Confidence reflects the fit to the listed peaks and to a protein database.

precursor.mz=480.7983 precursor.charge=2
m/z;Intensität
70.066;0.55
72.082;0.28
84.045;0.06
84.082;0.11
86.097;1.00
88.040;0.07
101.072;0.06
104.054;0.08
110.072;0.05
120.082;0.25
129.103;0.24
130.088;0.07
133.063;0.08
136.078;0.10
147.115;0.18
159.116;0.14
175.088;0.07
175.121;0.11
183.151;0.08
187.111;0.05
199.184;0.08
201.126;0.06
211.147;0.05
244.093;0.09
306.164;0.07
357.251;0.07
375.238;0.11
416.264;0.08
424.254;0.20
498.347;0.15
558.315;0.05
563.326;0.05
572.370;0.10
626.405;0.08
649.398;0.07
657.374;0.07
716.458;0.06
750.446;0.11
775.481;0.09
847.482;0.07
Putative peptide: LPTFILEK
Confidence: 0.98
Other candidates: n/a
Elemental formula: C47H77N9O12; Theoretical neutral mass: 959.5692 Da; Mass error: +13.4 ppm; Share of listed intensity explained: 56%; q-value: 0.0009; Observed mass: 959.582 Da
Annotation:
ion	m/z
imm. L/I	86.097
imm. P	70.066
imm. F	120.082
y1-H2O	129.103
y7^2	424.254
y1	147.115
imm. K-NH3	84.082
y6	750.446
a2	183.151
y5	649.398
y1-NH3	130.088
imm. E-H2O	84.045
b2	211.147

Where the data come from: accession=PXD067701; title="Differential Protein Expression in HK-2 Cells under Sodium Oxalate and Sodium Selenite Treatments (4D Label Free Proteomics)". The sample comes from Homo sapiens. The sample: strain: HK-2; material: cells. Proteolysis: trypsin. Instrument used: Q Exactive. Fragmentation used: HCD.